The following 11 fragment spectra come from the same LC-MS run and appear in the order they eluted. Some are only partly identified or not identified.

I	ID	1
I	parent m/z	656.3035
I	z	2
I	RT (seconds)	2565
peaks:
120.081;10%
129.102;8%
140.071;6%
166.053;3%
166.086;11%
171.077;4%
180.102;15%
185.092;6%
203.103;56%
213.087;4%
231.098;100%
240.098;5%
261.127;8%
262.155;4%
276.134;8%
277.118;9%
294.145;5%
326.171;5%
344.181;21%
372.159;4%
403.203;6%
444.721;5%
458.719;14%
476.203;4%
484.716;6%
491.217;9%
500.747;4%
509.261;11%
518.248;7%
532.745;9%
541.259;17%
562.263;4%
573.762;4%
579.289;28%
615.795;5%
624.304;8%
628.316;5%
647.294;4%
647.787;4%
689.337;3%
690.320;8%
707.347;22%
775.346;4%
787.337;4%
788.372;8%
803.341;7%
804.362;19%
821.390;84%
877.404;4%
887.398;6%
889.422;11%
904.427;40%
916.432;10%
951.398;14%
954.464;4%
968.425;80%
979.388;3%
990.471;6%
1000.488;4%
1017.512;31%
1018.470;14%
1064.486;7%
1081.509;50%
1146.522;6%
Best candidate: TEIM(ox)NQREQF, 99%
Mods: oxidation on M4
Protein: Hydroxymethylglutaryl-CoA synthase, mitochondrial (HMGCS2, P54868)
Order not shown by the fragments: T1-E2
Peak assignments: 231.098 b2; 821.390 y6; 968.425 y7; 203.103 a2; 1081.509 y8; 904.427 y7-CH4SO; 1017.512 y8-CH4SO; 579.289 y4; 707.347 y5; 344.181 b3; 804.362 y6-NH3; 541.259 y8(2+); 951.398 y7-NH3; 1018.470 b8; 166.086 y1; 509.261 y8-CH4SO(2+); 889.422 b7; 120.081 imm F; 491.217 b4; 532.745 y8-NH3(2+); 277.118 y2-NH3; 276.134 y2-H2O; 624.304 parent-CH4SO(2+); 261.127 int. IM(ox); 690.320 y5-NH3; 1064.486 y8-NH3; 1146.522 b9; 990.471 a8; 484.716 y7(2+); 326.171 b3-H2O; 294.145 y2; 573.762 b9(2+); 954.464 b8-CH4SO; 647.294 parent-H2O(2+); 476.203 y7-NH3(2+); 213.087 b2-H2O; 647.787 parent-NH3(2+); 562.263 y4-NH3; 689.337 y5-H2O

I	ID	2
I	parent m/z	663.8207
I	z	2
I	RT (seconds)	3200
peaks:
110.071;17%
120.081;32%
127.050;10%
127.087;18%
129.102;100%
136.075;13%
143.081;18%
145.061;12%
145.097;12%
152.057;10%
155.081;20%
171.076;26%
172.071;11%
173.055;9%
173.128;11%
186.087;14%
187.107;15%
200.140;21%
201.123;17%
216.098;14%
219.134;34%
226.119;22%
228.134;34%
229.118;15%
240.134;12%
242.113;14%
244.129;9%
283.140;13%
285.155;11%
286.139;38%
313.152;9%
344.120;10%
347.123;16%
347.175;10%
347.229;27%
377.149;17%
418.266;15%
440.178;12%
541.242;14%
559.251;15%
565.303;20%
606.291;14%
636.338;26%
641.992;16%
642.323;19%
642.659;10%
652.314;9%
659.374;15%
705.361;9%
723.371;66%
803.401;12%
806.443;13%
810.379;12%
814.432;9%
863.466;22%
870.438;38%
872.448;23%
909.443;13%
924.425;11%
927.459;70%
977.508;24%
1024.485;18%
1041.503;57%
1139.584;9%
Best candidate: GDINGFSAM(ox)AKTV, 99%
Mods: oxidation on M9
Protein: Alpha-aminoadipic semialdehyde synthase, mitochondrial (AASS, Q9UDR5)
Order not shown by the fragments: G1-D2, T12-V13
Peak assignments: 927.459 y9; 723.371 y7; 1041.503 y10; 870.438 y8; 286.139 b3; 219.134 y2; 120.081 imm F; 347.229 y3; 636.338 y6; 977.508 y10-CH4SO; 863.466 y9-CH4SO; 565.303 y5; 1024.485 y10-NH3; 377.149 int. SAM(ox)A; 201.123 y2-H2O; 418.266 y4; 659.374 y7-CH4SO; 806.443 y8-CH4SO; 909.443 y9-H2O; 145.061 a2; 440.178 b5-NH3; 285.155 int. ING; 347.175 int. M(ox)AK; 173.055 b2; 705.361 y7-H2O

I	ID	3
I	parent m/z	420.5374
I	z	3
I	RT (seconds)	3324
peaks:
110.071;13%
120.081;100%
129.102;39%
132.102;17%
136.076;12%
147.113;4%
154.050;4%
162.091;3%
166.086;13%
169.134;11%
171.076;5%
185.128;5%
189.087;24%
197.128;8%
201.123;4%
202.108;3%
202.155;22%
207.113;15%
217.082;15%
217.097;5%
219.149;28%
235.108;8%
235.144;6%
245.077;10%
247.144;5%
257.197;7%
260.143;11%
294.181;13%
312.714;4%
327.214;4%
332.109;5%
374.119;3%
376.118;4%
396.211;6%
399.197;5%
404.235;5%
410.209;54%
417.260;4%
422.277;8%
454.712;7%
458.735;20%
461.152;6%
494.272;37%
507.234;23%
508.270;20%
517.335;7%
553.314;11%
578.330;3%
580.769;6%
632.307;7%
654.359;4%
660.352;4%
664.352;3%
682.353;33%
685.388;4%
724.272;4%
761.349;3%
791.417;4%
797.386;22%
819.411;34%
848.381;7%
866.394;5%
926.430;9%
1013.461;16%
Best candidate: VFSEDEMKKF, 99%
Mods: none
Protein: Carbamoyl-phosphate synthase [ammonia], mitochondrial (CPS1, P31327)
Order not shown by the fragments: none
Peak assignments: 120.081 imm F; 682.353 y5; 219.149 a2; 507.234 y8(2+); 797.386 y6; 1013.461 y8; 294.181 y2; 166.086 y1; 553.314 y4; 926.430 y7; 422.277 y3; 454.712 y7-H2O(2+); 461.152 int. SEDE; 580.769 y9(2+); 332.109 int. SED; 247.144 b2; 399.197 y6(2+); 376.118 int. DEM; 374.119 int. EDE; 664.352 y5-H2O

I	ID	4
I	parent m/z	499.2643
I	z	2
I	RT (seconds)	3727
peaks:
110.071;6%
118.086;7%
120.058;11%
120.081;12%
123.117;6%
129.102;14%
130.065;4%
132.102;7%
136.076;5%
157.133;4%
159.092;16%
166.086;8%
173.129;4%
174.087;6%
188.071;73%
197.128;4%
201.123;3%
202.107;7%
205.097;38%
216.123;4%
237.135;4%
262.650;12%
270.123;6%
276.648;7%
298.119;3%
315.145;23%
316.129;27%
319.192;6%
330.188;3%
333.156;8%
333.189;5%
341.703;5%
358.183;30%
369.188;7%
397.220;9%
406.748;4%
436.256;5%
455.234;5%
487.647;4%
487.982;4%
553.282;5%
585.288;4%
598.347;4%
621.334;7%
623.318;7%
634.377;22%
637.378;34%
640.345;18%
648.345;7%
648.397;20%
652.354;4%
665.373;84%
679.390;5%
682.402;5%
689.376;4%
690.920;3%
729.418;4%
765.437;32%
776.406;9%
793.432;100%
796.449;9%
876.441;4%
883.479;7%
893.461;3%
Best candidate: NSRPPLQW, 99%
Mods: none
Protein: ADP-ribosylhydrolase ARH1 (ADPRH, P54922)
Order not shown by the fragments: none
Peak assignments: 793.432 b7; 665.373 b6; 205.097 y1; 637.378 a6; 765.437 a7; 358.183 b3; 316.129 y2-NH3; 315.145 y2-H2O; 640.345 y5; 159.092 imm W; 397.220 b7(2+); 796.449 y6; 776.406 b7-NH3; 333.156 y2; 883.479 y7; 648.345 b6-NH3; 623.318 y5-NH3; 276.648 b5(2+); 174.087 a2; 455.234 b4; 333.189 b6(2+); 436.256 int. PPLQ; 330.188 a3

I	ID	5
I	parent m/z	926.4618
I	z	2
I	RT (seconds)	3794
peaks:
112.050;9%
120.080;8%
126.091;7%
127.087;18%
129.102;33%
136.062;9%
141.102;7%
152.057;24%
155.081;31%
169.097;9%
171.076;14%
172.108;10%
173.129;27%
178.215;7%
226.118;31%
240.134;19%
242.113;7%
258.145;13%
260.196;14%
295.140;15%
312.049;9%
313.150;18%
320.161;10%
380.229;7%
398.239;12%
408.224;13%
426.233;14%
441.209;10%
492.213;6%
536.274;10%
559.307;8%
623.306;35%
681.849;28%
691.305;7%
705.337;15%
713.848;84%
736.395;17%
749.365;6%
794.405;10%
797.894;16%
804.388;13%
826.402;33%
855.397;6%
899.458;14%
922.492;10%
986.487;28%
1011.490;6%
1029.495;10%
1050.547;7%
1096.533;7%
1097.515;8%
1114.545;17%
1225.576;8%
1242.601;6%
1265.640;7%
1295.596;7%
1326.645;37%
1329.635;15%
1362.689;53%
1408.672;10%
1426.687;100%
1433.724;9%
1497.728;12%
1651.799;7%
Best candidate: SIGPAPSQQSYLSM(ox)EKI, 99%
Mods: oxidation on M14
Protein: Methylcrotonoyl-CoA carboxylase subunit alpha, mitochondrial (MCCC1, Q96RQ3)
Order not shown by the fragments: S1-I2, M14-E15, K16-I17
Peak assignments: 1426.687 y12; 713.848 y12(2+); 1362.689 y12-CH4SO; 623.306 y5; 826.402 y15(2+); 226.118 int. GPA; 155.081 int. GP; 986.487 y8; 681.849 y12-CH4SO(2+); 173.129 a2; 240.134 b3-H2O; 127.087 int. GP-CO; 313.150 int. PSQ; 736.395 y6; 1114.545 y9; 797.894 y14(2+); 295.140 int. PSQ-H2O; 1329.635 y11; 705.337 y12-NH3(2+); 899.458 y7; 260.196 y2; 426.233 b5; 258.145 b3; 408.224 b5-H2O; 398.239 a5; 1497.728 y13; 794.405 y15-CH4SO(2+); 536.274 y4; 1408.672 y12-H2O; 441.209 int. PSQQ; 922.492 y8-CH4SO; 1433.724 y13-CH4SO; 169.097 int. PA; 1097.515 y9-NH3; 559.307 y5-CH4SO; 1225.576 y10-NH3; 1096.533 y9-H2O; 141.102 int. PA-CO; 691.305 int. PSQQSY; 1050.547 y9-CH4SO; 1265.640 y11-CH4SO; 1651.799 y15; 1242.601 y10; 492.213 int. SM(ox)EK; 749.365 y13(2+)

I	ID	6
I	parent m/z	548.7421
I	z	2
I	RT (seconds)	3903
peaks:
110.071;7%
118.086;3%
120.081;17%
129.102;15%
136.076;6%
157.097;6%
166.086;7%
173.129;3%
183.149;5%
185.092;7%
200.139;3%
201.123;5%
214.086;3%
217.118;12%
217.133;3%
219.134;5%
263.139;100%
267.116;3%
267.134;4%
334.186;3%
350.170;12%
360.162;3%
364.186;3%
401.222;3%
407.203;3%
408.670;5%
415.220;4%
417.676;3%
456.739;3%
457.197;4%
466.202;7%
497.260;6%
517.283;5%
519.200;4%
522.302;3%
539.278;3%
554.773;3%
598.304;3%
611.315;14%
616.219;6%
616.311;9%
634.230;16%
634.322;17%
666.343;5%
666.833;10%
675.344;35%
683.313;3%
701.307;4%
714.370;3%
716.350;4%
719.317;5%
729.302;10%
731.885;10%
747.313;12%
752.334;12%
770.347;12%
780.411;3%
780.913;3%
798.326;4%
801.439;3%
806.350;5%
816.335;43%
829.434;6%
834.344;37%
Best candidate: FM(ox)DHSISPF, 99%
Mods: oxidation on M2
Order not shown by the fragments: F1-S5
Peak assignments: 263.139 y2; 816.335 b7-H2O; 834.344 b7; 120.081 imm F; 634.230 b5; 770.347 b7-CH4SO; 350.170 y3; 747.313 b6; 729.302 b6-H2O; 166.086 y1; 110.071 imm H; 466.202 b8(2+); 185.092 int. SP; 616.219 b5-H2O; 157.097 int. SP-CO; 408.670 b7-H2O(2+); 806.350 a7; 201.123 int. SI; 719.317 a6; 457.197 b8-H2O(2+); 173.129 int. SI-CO; 683.313 b6-CH4SO; 267.116 a2; 417.676 b7(2+)

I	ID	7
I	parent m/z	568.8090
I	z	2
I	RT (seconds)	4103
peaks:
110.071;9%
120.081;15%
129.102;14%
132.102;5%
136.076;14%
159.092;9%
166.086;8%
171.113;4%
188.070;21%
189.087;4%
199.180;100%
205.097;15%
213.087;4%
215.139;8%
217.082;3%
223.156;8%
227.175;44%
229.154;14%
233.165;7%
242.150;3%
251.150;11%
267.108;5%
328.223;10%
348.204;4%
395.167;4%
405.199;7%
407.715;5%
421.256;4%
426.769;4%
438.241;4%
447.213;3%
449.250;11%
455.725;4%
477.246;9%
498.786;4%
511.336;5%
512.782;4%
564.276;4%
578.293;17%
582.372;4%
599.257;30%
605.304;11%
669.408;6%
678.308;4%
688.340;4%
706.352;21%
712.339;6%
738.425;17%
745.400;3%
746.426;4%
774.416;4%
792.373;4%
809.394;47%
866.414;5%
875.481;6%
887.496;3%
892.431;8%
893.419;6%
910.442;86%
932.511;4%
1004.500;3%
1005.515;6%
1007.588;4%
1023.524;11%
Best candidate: IITPIHEQW, 99%
Mods: none
Protein: Proteasome inhibitor PI31 subunit (PSMF1, Q92530)
Order not shown by the fragments: H6-Q8
Peak assignments: 199.180 a2; 910.442 y7; 809.394 y6; 227.175 b2; 599.257 y4; 205.097 y1; 251.150 int. IH; 449.250 int. TPIH; 605.304 int. PIHEQ; 1023.524 y8; 328.223 b3; 477.246 int. PIHE; 159.092 imm W; 110.071 imm H; 892.431 y7-H2O; 215.139 int. IT; 223.156 int. IH-CO; 405.199 y6(2+); 893.419 y7-NH3; 712.339 y5; 1005.515 y8-H2O; 267.108 int. HE; 348.204 int. PIH; 932.511 b8; 395.167 int. HEQ; 792.373 y6-NH3; 455.725 y7(2+); 447.213 y7-NH3(2+)

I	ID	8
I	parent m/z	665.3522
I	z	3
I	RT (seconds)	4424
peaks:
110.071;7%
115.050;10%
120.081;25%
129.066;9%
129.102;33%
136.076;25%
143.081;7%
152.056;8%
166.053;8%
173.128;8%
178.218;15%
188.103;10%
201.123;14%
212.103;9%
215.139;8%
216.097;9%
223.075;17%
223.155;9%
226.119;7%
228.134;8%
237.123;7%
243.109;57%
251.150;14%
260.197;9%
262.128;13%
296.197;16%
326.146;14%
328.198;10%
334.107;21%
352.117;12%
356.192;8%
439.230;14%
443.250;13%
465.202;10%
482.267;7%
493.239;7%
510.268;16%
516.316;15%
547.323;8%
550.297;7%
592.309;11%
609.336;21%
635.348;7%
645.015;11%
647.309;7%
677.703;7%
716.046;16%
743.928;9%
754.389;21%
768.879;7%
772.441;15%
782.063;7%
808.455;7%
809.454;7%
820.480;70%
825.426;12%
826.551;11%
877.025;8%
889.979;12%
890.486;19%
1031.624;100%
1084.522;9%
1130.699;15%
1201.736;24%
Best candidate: NTYEGTHDIHALILGRAI, 60%
Peak assignments: 136.076 imm Y; 890.486 y16(2+) 13C; 889.979 y16(2+); 826.551 y8; 188.103 a2; 743.928 y14(2+); 216.097 b2; 110.071 imm H; 808.455 y15(2+)

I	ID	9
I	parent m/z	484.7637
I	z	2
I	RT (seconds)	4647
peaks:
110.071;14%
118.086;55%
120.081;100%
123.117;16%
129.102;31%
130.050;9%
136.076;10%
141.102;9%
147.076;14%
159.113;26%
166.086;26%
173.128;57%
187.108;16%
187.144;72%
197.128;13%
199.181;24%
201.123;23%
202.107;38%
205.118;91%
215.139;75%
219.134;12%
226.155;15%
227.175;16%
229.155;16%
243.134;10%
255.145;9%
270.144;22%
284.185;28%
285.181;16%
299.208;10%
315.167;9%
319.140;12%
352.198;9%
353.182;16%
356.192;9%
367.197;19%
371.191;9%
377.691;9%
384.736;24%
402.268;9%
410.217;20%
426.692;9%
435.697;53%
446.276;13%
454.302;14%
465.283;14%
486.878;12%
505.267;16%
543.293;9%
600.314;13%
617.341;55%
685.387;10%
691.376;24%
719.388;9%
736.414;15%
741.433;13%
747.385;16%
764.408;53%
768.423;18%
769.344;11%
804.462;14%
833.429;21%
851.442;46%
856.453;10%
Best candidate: KGIFNGFSV, 99%
Mods: none
Protein: Solute carrier family 25 member 3 (SLC25A3, Q00325)
Order not shown by the fragments: K1-I3, N5-G6
Peak assignments: 120.081 imm F; 205.118 y2; 617.341 b6; 118.086 y1; 764.408 b7; 851.442 b8; 833.429 b8-H2O; 187.108 y2-H2O; 747.385 b7-NH3; 736.414 a7; 600.314 b6-NH3; 446.276 b4; 319.140 int. FNG; 299.208 b3; 543.293 b5-NH3
Looks chimeric with: ITLHPELF/2 at m/z 485.27, with 166.086 y1; 215.139 b2; 465.283 b4; 505.267 y4; 691.376 b6; 804.462 b7; 856.453 y7

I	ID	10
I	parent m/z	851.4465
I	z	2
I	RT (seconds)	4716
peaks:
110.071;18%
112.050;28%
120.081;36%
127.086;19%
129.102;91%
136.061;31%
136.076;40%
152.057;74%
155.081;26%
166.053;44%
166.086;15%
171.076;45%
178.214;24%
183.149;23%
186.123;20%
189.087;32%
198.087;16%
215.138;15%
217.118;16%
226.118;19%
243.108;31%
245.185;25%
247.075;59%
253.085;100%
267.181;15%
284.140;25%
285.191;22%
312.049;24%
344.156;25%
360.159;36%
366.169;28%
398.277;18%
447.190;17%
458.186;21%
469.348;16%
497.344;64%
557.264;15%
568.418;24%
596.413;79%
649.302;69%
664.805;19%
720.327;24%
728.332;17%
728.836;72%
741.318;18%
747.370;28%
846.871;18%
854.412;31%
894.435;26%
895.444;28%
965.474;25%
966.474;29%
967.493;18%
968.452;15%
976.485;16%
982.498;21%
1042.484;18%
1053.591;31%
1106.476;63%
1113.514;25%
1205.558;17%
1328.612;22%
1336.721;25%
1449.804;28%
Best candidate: GKVLVVPTDGSPWLSM(ox), 99%
Mods: oxidation on M16
Protein: UDP-glucuronosyltransferase 1A4 (UGT1A4, P22310)
Order not shown by the fragments: G1-K2, P7-S11, P12-W13
Peak assignments: 253.085 y2; 596.413 b6; 649.302 y5; 497.344 b5; 1106.476 y10; 166.053 y1; 189.087 y2-CH4SO; 1053.591 b11; 366.169 y3; 1449.804 b14; 1336.721 b13; 568.418 a6; 285.191 b3; 458.186 int. PTDGS; 186.123 b2; 1042.484 y10-CH4SO; 398.277 b4; 1205.558 y11; 469.348 a5; 267.181 b3-H2O

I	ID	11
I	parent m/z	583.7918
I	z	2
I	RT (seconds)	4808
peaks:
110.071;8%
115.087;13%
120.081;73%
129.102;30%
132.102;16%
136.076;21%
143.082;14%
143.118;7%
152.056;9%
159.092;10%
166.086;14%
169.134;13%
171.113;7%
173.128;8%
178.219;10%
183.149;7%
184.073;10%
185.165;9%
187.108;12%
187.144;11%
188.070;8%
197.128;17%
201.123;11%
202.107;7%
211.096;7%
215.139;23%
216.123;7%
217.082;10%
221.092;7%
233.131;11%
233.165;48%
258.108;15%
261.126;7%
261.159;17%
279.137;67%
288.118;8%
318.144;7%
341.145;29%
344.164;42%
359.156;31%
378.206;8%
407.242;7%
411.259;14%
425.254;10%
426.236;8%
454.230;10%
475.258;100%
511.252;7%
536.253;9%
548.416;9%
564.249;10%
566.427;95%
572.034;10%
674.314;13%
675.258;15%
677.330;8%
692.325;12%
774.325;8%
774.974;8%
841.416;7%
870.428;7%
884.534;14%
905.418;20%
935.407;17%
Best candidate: AADTIGYPVM(ox)I, 99%
Mods: oxidation on M10
Protein: Carbamoyl-phosphate synthase [ammonia], mitochondrial (CPS1, P31327)
Order not shown by the fragments: I5-Y7
Peak assignments: 475.258 y4; 279.137 y2; 344.164 int. PVM(ox); 359.156 b4; 341.145 b4-H2O; 215.139 y2-CH4SO; 136.076 imm Y; 132.102 y1; 258.108 b3; 411.259 y4-CH4SO; 143.082 b2; 674.314 b7-H2O; 115.087 a2; 692.325 b7; 454.230 b5-H2O; 288.118 int. ADT; 378.206 y3; 870.428 b9-H2O; 511.252 b6-H2O; 318.144 int. GYP; 261.126 y2-H2O

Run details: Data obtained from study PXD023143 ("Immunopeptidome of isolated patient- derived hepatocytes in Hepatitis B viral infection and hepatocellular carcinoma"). The sample was sourced from Homo sapiens. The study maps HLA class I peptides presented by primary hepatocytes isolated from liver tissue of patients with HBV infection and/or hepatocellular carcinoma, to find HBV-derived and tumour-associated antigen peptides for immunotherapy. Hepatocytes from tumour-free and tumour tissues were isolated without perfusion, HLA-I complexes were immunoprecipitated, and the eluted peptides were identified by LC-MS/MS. Conditions of this sample: extract: HLA-I bound peptides (immunoprecipitation). Sample preparation did not include digestion with a protease. MS/MS on Orbitrap Fusion Lumos, fragmentation by HCD.